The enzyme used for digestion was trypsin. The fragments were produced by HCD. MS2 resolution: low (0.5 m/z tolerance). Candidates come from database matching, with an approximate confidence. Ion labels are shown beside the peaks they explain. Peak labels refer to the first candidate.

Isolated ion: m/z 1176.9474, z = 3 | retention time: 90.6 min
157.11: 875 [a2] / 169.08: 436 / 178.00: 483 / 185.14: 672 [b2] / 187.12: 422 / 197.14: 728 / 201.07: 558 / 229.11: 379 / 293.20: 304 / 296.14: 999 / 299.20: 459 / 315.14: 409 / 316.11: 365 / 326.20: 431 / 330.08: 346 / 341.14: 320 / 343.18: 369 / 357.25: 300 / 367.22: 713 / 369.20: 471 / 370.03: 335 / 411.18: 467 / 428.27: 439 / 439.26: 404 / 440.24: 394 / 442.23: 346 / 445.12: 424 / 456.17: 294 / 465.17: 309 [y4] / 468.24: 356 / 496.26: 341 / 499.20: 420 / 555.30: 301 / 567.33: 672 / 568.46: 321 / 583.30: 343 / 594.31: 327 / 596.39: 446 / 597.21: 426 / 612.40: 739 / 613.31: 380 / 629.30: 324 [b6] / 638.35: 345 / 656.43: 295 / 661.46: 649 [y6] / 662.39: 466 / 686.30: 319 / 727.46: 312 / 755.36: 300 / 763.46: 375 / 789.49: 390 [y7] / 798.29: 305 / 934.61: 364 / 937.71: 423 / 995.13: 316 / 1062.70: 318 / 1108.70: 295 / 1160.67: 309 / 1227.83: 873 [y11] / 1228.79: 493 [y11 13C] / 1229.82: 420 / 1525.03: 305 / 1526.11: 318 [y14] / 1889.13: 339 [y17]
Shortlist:
  AISNNEADAVTLDGGLVYEAGLKPNNLKPVVAEF [60%]
Measured neutral mass: 3527.820 Da